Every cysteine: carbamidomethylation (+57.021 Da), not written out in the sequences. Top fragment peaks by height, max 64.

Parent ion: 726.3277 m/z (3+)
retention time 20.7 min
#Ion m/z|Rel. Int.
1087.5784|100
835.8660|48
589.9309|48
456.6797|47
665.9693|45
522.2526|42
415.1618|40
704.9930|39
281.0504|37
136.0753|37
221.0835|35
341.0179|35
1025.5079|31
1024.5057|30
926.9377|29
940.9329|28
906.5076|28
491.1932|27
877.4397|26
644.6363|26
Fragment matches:
mz,ion
136.0753,Imm-Y
415.1618,b8++
456.6797,b9-H2O++
522.2526,b6+
704.9930,precursor-CH4SO+++
835.8660,b15++
877.4397,y7+
940.9329,b17++
1087.5784,y9+
Match: GRGGGHCM[Oxidation]TCPIVRDPIDY
Confidence in the match: probable, 90%
Not ruled out: nothing close
Formula: C89H141N29O29S3
Theoretical neutral mass: 2175.9612 Da
Matched intensity: 52%
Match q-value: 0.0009
Neutral mass: 2175.961 Da
Residues the ladder does not order: G1-H6, C7-M8, T9-C10, P11-I12, V13-D15, P16-I17, D18-Y19

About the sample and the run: Protein digestion was performed with trypsin. The data come from Orbitrap Astral.